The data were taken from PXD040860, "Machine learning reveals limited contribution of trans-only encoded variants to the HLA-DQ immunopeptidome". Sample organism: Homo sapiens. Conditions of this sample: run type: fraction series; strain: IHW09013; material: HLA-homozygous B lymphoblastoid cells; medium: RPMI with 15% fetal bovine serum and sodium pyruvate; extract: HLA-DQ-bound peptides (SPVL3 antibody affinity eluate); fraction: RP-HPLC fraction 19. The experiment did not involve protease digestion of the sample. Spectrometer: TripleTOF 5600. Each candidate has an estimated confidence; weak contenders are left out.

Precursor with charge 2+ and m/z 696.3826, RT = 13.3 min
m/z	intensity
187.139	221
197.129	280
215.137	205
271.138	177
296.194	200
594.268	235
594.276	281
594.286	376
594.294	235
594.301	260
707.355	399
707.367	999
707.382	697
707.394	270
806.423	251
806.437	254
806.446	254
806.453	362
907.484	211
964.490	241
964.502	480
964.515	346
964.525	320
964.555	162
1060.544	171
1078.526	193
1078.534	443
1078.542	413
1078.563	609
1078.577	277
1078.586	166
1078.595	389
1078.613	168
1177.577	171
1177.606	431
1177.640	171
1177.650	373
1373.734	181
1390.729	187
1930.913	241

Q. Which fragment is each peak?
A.
* 594.286 = y6
* 707.367 = y7
* 806.437 = y8
* 907.484 = y9
* 964.502 = y10
* 1078.542 = y11
* 1177.606 = y12
* 215.137 = b2
* 1060.544 = y11-H2O
* 197.129 = b2-H2O
* 296.194 = b3-H2O
* 187.139 = a2
* 271.138 = int(VNG)

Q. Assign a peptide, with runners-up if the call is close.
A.
* ITVNGTVLSSSGTR (prob. 0.99)